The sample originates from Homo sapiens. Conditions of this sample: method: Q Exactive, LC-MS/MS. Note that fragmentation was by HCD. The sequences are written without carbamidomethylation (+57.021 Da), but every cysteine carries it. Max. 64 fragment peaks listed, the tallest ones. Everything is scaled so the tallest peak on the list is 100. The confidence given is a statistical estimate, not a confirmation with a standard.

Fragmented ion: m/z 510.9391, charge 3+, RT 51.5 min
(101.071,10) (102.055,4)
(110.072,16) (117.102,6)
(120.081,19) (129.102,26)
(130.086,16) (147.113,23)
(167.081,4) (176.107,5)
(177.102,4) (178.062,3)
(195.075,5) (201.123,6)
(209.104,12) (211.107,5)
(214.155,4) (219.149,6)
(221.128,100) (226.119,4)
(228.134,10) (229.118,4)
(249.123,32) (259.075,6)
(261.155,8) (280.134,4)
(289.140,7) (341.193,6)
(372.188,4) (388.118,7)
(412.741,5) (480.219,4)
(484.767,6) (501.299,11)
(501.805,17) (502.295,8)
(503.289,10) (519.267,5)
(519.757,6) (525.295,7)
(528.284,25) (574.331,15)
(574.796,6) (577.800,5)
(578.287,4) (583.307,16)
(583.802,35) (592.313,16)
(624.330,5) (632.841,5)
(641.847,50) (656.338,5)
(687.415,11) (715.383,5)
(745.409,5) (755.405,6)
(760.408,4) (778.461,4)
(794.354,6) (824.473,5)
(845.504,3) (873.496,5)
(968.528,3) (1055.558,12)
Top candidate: TFVQSGSHLAAREK (confidence 99%)
PTMs: none; Mass error: +0.3 ppm; Protein: Catalase (CAT, P04040); Observed mass: 1529.795 Da
Peak labels: 101.071 is immonium Q; 102.055 is immonium E; 110.072 is immonium H; 120.081 is immonium F; 129.102 is y1-H2O; 130.086 is y1-NH3; 147.113 is y1; 221.128 is a2; 228.134 is int. VQ; 249.123 is b2; 372.188 is int. VQSG; 412.741 is y7^2; 484.767 is y9^2; 503.289 is y4; 528.284 is y10^2; 574.331 is y5; 583.307 is y11-H2O^2; 583.802 is y11-NH3^2; 592.313 is y11^2; 632.841 is y12-H2O^2; 641.847 is y12^2; 687.415 is y6; 715.383 is y13^2; 824.473 is y7; 968.528 is y9; 1055.558 is y10